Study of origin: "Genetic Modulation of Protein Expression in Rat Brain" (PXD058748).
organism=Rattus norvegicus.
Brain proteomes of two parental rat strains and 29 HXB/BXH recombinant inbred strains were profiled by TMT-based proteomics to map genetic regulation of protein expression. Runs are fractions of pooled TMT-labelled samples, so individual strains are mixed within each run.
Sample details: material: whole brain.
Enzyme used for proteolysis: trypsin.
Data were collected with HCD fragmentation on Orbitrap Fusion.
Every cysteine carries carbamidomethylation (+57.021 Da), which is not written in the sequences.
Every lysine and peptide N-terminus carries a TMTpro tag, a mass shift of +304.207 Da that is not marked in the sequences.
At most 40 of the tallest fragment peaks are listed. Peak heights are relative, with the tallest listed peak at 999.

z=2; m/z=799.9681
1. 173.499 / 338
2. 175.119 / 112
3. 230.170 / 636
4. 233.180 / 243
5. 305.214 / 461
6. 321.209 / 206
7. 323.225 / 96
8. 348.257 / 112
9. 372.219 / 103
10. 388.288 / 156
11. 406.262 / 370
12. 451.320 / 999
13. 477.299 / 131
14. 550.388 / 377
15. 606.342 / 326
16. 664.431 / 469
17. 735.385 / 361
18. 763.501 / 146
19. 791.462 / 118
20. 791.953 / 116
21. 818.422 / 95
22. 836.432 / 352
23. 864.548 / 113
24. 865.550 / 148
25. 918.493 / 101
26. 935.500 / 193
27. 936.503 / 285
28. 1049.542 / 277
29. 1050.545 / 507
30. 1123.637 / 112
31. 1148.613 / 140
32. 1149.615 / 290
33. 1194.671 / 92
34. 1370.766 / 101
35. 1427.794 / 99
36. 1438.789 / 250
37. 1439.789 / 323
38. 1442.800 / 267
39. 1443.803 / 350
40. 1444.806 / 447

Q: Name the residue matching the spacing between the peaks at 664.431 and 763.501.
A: The distance between the peaks is 99.070, which fits the residue mass of valine (V), 99.068.

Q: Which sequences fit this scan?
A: TAEETVNVK (high)

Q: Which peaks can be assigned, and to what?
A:
451.32  y1
664.43  y3
305.21  whole tag
550.39  y2
406.26  b1
735.39  b4
836.43  b5
606.34  b3
1049.54  b7
935.50  b6
763.50  y4
1148.61  b8
477.30  b2
864.55  y5
818.42  b5-H2O

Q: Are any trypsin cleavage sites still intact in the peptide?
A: Count: 0.

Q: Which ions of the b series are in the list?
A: b1, b2, b3, b4, b5, b6, b7 and b8.

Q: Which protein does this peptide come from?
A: WD repeat domain 47 (Wdr47, G3V9M3), residues 2 to 10.